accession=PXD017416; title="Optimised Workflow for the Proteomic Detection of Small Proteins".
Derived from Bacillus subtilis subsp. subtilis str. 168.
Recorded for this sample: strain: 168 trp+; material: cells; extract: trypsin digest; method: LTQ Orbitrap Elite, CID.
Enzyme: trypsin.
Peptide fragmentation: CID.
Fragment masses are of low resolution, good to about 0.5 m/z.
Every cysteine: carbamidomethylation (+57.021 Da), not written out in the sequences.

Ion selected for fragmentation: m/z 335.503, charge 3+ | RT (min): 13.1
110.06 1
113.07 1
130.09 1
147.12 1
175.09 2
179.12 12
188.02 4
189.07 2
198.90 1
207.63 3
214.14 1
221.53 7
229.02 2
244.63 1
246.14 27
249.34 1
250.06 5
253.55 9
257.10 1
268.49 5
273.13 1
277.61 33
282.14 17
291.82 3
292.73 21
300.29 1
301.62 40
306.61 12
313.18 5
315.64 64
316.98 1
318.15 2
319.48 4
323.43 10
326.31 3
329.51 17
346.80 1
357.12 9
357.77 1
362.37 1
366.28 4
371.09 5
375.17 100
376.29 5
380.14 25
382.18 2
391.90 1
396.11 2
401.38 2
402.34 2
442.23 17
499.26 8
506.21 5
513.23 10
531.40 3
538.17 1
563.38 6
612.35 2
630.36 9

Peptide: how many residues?
The peptide is 9 residues long.

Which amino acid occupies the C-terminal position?
The residue is arginine (R).

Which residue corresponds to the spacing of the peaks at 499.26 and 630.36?
Between the peaks lies a gap of 131.10, matching methionine (M), for which the residue mass is 131.04.

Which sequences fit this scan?
GRVEGMEAR
Probability correct: 99%
Alternative assignments: n/a

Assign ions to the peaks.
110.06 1 n/a
113.07 1 n/a
130.09 1 n/a
147.12 1 n/a
175.09 2 y1
179.12 12 n/a
188.02 4 n/a
189.07 2 n/a
198.90 1 n/a
207.63 3 n/a
214.14 1 n/a
221.53 7 b4 2+
229.02 2 n/a
244.63 1 n/a
246.14 27 y2
249.34 1 n/a
250.06 5 b5 2+
253.55 9 y4 2+
257.10 1 n/a
268.49 5 n/a
273.13 1 n/a
277.61 33 n/a
282.14 17 y5 2+
291.82 3 n/a
292.73 21 n/a
300.29 1 n/a
301.62 40 n/a
306.61 12 b6-H2O 2+
313.18 5 b3
315.64 64 b6 2+
316.98 1 n/a
318.15 2 n/a
319.48 4 n/a
323.43 10 n/a
326.31 3 n/a
329.51 17 prec-H2O 3+
346.80 1 n/a
357.12 9 y3-H2O
357.77 1 n/a
362.37 1 n/a
366.28 4 n/a
371.09 5 n/a
375.17 100 y3
376.29 5 y3 iso1
380.14 25 b7 2+
382.18 2 n/a
391.90 1 n/a
396.11 2 n/a
401.38 2 n/a
402.34 2 n/a
442.23 17 b4
499.26 8 b5
506.21 5 y4
513.23 10 n/a
531.40 3 n/a
538.17 1 n/a
563.38 6 y5
612.35 2 n/a
630.36 9 b6

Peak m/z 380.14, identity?
The signal at m/z 380.14 corresponds to b7 2+, namely the first 7 residues (GRVEGME), charge 2+.

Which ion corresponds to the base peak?
At m/z 375.17 the ion is y3, which denotes the last 3 residues (EAR), charge 1+.

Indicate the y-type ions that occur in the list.
y1, y2, y3, y4 and y5.

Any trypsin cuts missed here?
1 left uncut: after R2.